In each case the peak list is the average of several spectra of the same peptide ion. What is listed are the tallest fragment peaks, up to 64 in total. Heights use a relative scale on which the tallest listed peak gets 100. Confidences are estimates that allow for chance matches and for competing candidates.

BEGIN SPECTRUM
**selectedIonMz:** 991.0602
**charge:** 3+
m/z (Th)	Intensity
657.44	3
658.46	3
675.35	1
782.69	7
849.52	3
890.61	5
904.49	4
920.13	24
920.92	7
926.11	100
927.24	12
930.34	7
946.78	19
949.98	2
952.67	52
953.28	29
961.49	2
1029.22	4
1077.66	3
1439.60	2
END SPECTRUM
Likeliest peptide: LEEERS(ph)NTC(cam)EETEQVEETS(ph)NNKR
Confidence: outside chance, 15%
Close rivals: LEEERS(ph)NT(ph)C(cam)EETEQVEETSNNKR [outside chance, 10%]; LEEERS(ph)NTC(cam)EETEQVEET(ph)SNNKR [outside chance, 5%]; LEEERSNT(ph)C(cam)EETEQVEETS(ph)NNKR [outside chance, 5%]; none of these [favoured, 65%]
These differ only in where the modification sits.
Fragment ions (best match): 953.28 (y22^3), 657.44 (b5), 920.13 (b7-18), 1439.60 (b11-18)

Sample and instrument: Source organism: Plasmodium falciparum. Fragmentation used: CID. Fragment masses are of low resolution, good to about 0.5 m/z.